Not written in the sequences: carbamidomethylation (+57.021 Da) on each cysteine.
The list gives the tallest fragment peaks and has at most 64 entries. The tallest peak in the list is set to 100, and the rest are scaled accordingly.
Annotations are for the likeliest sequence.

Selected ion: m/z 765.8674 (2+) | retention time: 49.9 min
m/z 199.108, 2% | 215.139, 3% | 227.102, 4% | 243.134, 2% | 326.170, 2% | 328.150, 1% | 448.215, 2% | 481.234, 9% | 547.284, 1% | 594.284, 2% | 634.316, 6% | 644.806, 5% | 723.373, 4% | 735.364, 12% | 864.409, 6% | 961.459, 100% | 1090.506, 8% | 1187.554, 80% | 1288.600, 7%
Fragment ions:
  448.215 y4
  547.284 y5
  634.316 y6
  735.364 y7
  864.409 y8
  961.459 y9
  481.234 y9^2
  1090.506 y10
  1187.554 y11
  594.284 y11^2
  1288.600 y12
  644.806 y12^2
  243.134 b2
  326.170 b3-H2O
  215.139 a2
  199.108 TP internal
  227.102 PE internal
  328.150 TPE internal
Likeliest peptide: EITPEPETSVTGDR
Conf.: very high
Mods: none; Error: -0.4 ppm; Matched intensity: 98%; Protein: Collagen alpha-6(VI) chain (COL6A6, A6NMZ7); Protein positions: 1996-2009; Taxon: Homo sapiens; Measured neutral mass: 1529.720 Da; Termini: one end was not made by the enzyme; Order not fixed by the main ion series: E1-I2, T11-R14

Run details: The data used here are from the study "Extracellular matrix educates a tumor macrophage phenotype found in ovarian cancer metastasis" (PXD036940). Organism of origin: Homo sapiens. Decellularized tissue sections; ECM enriched, solubilized in 8 M urea, reduced, alkylated, Lys-C and trypsin digested; label-free nanoUPLC-MS/MS (Orbitrap), Mascot search. The sample: clinical group: ovarian cancer metastasis; extract: ECM enrichment, urea solubilization, trypsin digest. The sample was digested using trypsin. Acquired on Q Exactive.